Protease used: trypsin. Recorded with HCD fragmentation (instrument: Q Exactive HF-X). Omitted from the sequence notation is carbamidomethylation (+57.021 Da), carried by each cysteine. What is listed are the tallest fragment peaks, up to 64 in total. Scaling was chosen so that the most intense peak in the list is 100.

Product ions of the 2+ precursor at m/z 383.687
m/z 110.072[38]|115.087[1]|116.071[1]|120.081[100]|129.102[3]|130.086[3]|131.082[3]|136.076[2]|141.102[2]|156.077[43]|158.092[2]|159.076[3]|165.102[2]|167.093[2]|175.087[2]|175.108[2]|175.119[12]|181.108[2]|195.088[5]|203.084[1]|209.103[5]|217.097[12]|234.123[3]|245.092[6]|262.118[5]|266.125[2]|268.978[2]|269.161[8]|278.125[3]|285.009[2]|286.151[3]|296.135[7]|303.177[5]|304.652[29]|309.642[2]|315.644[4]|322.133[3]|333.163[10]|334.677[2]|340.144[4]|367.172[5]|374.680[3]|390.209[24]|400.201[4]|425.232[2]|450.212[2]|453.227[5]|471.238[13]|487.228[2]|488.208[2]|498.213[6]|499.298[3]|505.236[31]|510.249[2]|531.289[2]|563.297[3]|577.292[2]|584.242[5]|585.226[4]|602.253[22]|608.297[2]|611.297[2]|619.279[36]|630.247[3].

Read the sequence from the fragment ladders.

The 2+ precursor ion, m/z 383.687, has neutral mass 765.359 Da.

The y-ion series, read from the C-terminus, with a start of 19.018 (water plus a proton):
y1 156.077: +137.059 = H
y2 269.161: +113.084 = L/I
y3 400.201: +131.040 = M
y4 471.238: +71.037 = A
y5 608.297: +137.059 = H
From: last y ion; to: whole peptide (MH+); difference: 158.07 = possibly A + S, or G + T

The b ladder begins at 1.007 (a proton) and is read from the N-terminus:
b2 159.076: +158.069 = possibly A + S, or G + T
b3 296.135: +137.059 = H
b4 367.172: +71.037 = A
b5 498.213: +131.041 = M
b6 611.297: +113.084 = L/I
From the end of the b ladder to the whole peptide (MH+, less water): 137.06 = H

That gives <158.069>HAMLH; these steps do not settle the rest. Any L could be I.

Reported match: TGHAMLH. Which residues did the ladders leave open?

158.069: TG, 158.069 by calculation
Its calculated mass is 765.359 Da, and the precursor gives 765.359.

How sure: 99%
Peak identities: {"110.07": "H immonium", "131.08": "a2", "156.08": "y1", "159.08": "b2", "175.09": "b4-18^2", "266.13": "internal GHA", "269.16": "y2", "278.13": "b3-18", "296.14": "b3", "304.65": "y5^2", "333.16": "y6^2", "340.14": "internal HAM", "367.17": "b4", "374.68": "prec-18^2", "400.20": "y3", "453.23": "y4-18", "471.24": "y4", "498.21": "b5", "608.30": "y5", "611.30": "b6"}